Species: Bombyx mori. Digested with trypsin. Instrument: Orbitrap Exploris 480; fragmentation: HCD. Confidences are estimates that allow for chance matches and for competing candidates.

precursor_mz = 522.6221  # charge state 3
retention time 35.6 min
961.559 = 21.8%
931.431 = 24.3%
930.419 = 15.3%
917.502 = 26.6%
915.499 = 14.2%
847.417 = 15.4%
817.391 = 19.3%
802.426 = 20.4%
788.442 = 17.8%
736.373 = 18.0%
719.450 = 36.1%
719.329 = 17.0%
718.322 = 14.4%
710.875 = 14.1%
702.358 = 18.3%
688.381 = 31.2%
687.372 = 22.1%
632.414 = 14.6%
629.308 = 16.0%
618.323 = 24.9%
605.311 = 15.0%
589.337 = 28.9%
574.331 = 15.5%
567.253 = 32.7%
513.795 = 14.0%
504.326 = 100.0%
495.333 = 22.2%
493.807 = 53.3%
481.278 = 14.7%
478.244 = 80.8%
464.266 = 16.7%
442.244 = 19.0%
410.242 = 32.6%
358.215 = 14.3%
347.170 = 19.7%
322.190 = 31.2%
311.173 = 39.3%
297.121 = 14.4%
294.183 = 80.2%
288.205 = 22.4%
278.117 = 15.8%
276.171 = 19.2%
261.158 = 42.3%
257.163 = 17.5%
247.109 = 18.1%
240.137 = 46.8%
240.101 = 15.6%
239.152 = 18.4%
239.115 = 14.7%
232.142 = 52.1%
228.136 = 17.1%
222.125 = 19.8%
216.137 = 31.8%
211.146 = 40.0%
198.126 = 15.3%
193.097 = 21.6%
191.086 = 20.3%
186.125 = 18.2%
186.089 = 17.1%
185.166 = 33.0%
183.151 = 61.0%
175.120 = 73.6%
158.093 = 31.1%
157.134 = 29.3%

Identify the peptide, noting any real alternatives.
KQQGYGGQSKPIFK
P(correct): 0.99

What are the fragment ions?
y2 at 294.183, y4 at 504.326, y5 at 632.414, y6 at 719.450, y9 at 961.559, y9++ at 481.278, b2 at 257.163, b4 at 442.244, b5 at 605.311, b8 at 847.417, y2-H2O at 276.171, y13-NH3++ at 710.875, b2-H2O at 239.152, b2-NH3 at 240.137, GYG internal at 278.117, PIF internal at 358.215

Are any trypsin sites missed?
1 left uncut: after K1.

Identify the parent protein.
Ribosomal protein L36A (RpL36A, Q5UAQ1), residues 44 to 57.

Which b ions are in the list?
b2, b4, b5 and b8.